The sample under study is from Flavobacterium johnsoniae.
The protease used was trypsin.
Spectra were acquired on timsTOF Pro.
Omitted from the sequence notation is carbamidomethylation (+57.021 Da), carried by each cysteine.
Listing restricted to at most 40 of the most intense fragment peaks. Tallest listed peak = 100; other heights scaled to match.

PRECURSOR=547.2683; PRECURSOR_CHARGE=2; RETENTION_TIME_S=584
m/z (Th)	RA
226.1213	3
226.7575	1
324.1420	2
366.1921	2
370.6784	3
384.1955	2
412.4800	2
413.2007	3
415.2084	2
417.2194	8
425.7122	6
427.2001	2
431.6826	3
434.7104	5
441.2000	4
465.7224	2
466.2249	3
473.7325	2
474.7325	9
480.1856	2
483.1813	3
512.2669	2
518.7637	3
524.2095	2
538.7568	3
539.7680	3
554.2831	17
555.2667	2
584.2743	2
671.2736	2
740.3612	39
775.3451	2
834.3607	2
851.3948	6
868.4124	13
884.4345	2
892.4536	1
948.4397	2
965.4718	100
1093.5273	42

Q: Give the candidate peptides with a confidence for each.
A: GAPQWHNQR (confidence 99%)

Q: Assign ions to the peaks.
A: 226.1213 b3+, 370.6784 y5++, 417.2194 y3+, 434.7104 y6++, 474.7325 y7-NH3++, 518.7637 y8++, 538.7568 prec-NH3++, 554.2831 y4+, 740.3612 y5+, 851.3948 y6-NH3+, 868.4124 y6+, 948.4397 y7-NH3+, 965.4718 y7+, 1093.5273 prec+

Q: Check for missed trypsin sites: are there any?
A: No missed sites.